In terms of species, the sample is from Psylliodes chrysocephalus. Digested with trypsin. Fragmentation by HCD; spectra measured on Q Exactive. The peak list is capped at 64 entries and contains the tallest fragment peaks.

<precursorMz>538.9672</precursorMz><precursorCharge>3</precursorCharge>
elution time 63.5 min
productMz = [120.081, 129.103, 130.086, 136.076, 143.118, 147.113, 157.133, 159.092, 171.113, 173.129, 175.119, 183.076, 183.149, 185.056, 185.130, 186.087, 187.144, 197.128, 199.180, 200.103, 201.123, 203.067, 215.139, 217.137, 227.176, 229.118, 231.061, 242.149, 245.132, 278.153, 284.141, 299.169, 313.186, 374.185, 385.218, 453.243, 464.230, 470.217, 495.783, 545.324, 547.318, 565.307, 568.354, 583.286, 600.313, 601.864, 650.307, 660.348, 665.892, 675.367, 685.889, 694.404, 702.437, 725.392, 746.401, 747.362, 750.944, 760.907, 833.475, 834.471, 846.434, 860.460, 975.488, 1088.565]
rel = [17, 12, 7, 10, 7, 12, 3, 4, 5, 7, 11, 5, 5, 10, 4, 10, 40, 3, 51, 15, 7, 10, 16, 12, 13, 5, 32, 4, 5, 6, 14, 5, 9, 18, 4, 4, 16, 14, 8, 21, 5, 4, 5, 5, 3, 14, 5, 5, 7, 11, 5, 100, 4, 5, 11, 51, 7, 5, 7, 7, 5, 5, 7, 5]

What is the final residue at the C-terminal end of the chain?
Lysine (K)

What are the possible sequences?
#1 TLAQLLDSIQFHTK 99%

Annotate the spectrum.
187.14 = a2, 120.08 = imm. F, 215.14 = b2, 129.10 = y1-H2O, 147.11 = y1, 675.37 = b12-H2O++, 975.49 = y8, 130.09 = y1-NH3, 660.35 = y5, 1088.57 = y9, 860.46 = y7, 385.22 = y3, 197.13 = b2-H2O

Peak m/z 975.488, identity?
Identity of m/z 975.488: y8 - the last 8 residues (DSIQFHTK), charge 1+.

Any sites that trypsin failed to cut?
No, none.

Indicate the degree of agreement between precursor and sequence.
By calculation the m/z is 538.9665, which means an error of +1.3 ppm.

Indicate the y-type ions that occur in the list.
y1, y3, y5, y7, y8 and y9.